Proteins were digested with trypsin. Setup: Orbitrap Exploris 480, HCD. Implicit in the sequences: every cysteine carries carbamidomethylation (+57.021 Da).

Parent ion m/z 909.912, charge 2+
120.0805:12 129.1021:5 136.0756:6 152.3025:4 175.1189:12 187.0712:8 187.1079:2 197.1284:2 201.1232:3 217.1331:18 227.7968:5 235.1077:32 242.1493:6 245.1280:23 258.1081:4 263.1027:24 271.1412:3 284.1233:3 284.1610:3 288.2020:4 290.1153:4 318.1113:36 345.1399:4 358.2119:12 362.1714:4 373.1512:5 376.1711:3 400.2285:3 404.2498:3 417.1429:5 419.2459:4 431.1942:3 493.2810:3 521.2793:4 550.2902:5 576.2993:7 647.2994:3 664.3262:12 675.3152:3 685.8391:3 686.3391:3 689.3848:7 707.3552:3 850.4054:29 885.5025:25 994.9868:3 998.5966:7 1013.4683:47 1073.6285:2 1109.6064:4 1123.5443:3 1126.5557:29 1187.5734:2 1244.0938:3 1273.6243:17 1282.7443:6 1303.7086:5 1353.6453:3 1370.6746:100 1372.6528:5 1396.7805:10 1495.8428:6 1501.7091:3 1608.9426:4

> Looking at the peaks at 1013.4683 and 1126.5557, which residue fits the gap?
Subtraction gives 113.0874, which matches the residue mass of leucine or isoleucine (L/I) (113.0841).

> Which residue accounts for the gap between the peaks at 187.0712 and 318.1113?
Spacing 131.0401 -> methionine (M), residue mass 131.0405.

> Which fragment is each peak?
120.0805 -> imm. F; 136.0756 -> imm. Y; 175.1189 -> y1; 187.0712 -> b2; 217.1331 -> int(PF-CO); 245.1280 -> int(PF); 288.2020 -> y2; 290.1153 -> a3; 318.1113 -> b3; 358.2119 -> int(PFL); 376.1711 -> int(MPF); 419.2459 -> y3; 521.2793 -> int(PFLY); 647.2994 -> y5-NH3; 664.3262 -> y5; 685.8391 -> y10++; 686.3391 -> y10++ 13C; 707.3552 -> int(PFLYW); 850.4054 -> y6; 1013.4683 -> y7; 1126.5557 -> y8; 1273.6243 -> y9; 1353.6453 -> y10-NH3; 1370.6746 -> y10; 1501.7091 -> y11

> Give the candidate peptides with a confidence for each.
ADMMPFLYWNMMLR
Reliability: very strong, 99%

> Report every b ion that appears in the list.
b2 and b3.

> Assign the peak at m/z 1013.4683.
Peak m/z 1013.4683 -> y7: the last 7 residues (YWNMMLR), charge 1+.

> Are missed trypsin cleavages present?
It has none.